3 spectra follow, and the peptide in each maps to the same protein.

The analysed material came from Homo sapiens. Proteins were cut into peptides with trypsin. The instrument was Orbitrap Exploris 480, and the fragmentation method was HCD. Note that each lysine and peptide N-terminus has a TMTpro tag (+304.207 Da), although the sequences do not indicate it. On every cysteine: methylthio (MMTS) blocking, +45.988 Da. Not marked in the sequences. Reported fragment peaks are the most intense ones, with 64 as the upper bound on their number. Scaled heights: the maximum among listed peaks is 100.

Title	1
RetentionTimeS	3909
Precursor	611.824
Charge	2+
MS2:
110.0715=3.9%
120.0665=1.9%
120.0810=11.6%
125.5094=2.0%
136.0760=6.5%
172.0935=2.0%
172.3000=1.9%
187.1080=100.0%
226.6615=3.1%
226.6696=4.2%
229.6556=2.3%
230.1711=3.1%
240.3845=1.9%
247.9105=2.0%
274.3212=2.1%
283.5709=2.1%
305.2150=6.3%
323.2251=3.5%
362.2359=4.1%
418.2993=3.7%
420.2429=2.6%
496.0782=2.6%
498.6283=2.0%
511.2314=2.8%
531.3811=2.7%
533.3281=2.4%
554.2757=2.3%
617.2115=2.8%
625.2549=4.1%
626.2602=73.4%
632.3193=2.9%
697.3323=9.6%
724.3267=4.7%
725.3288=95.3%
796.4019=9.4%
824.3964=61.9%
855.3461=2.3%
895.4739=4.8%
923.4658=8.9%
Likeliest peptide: GCDVVVIPA, confident
Fragment matches: y2 = 187.1080; b1 = 362.2359; b2 = 511.2314; b3 = 626.2602; b4 = 725.3288; b5 = 824.3964; b6 = 923.4658; a4 = 697.3323; a5 = 796.4019; a6 = 895.4739; intact tag = 305.2150

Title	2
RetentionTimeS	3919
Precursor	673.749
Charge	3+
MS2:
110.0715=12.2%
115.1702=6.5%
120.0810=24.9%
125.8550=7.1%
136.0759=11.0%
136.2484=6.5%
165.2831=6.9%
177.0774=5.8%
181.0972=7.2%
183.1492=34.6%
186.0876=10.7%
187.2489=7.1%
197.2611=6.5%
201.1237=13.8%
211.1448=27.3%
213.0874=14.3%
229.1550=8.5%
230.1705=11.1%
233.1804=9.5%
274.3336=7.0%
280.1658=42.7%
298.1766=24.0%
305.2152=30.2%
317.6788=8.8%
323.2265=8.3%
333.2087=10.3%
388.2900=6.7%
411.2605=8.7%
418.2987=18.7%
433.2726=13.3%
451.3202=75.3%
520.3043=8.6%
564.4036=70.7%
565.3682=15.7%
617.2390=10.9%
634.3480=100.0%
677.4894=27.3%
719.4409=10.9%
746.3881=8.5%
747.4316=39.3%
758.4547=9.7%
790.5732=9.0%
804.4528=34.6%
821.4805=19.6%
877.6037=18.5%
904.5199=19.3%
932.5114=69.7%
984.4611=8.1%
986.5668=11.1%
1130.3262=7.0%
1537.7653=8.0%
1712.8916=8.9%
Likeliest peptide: GASGGIGQPLSLLLK, confident
Fragment matches: y1 = 451.3202; y2 = 564.4036; y3 = 677.4894; y4 = 790.5732; y5 = 877.6037; b2 = 433.2726; b3 = 520.3043; b5 = 634.3480; b6 = 747.4316; b7 = 804.4528; b8 = 932.5114; a6 = 719.4409; a8 = 904.5199; int. PL-CO = 183.1492; int. GQ = 186.0876; int. LS = 201.1237; int. PL = 211.1448; int. PLS-H2O = 280.1658; int. PLS = 298.1766; int. PLSL = 411.2605; intact tag = 305.2152

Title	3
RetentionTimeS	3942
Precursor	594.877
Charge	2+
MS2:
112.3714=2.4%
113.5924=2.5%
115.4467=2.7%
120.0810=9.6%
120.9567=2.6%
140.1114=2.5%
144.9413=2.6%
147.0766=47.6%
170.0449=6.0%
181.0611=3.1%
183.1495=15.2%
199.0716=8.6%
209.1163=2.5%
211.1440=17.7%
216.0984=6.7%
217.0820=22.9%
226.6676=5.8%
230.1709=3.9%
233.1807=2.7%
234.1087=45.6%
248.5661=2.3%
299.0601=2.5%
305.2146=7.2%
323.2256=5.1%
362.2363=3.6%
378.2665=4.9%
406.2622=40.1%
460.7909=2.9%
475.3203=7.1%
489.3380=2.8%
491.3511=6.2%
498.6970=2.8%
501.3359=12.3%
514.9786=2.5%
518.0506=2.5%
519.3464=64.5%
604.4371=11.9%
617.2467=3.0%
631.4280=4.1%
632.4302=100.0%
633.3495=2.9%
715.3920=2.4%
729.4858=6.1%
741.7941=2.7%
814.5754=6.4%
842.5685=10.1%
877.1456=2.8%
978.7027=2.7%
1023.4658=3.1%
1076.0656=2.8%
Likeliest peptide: TIIPLISQ, confident
Fragment matches: y1 = 147.0766; y2 = 234.1087; b1 = 406.2622; b2 = 519.3464; b3 = 632.4302; b4 = 729.4858; b5 = 842.5685; y2-H2O = 216.0984; y2-NH3 = 217.0820; b2-H2O = 501.3359; a1 = 378.2665; a2 = 491.3511; a3 = 604.4371; a5 = 814.5754; int. IP-CO = 183.1495; int. IP = 211.1440; intact tag = 305.2146

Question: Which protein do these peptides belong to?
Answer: Malate dehydrogenase, mitochondrial (MDH2, P40926).

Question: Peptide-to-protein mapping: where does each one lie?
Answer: GASGGIGQPLSLLLK (31-45), GCDVVVIPA (92-100), TIIPLISQ (204-211).

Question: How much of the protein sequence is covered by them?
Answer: 9% coverage, from 32 of 338 residues.